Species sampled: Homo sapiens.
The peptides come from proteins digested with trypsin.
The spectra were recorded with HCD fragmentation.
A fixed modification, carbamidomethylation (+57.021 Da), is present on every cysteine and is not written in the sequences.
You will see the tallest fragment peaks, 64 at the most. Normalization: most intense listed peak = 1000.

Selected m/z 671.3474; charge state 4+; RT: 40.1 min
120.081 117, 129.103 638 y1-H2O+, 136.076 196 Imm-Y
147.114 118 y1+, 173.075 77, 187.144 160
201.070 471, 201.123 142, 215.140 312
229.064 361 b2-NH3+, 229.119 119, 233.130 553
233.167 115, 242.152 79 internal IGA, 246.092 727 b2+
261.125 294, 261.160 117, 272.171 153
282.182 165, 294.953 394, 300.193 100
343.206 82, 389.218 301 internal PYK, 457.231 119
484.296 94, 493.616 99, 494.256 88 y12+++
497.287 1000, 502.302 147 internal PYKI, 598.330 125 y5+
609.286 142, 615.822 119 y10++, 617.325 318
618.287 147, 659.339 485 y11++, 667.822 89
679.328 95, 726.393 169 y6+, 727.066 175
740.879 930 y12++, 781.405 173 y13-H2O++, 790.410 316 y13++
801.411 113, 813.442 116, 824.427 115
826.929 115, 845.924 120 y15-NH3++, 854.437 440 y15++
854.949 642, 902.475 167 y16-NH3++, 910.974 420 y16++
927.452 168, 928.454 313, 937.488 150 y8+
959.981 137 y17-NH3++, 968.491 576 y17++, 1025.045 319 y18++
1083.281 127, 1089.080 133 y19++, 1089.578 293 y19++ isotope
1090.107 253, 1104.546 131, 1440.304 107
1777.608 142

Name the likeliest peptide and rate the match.
MNPYKIDIGAVYSHRPNQHNTVK [0.99]

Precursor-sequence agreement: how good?
By calculation the m/z is 671.3447, which means an error of +4.0 ppm.

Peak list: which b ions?
b2.

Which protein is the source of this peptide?
DNA primase small subunit (PRIM1, P49642), residues 73 to 95.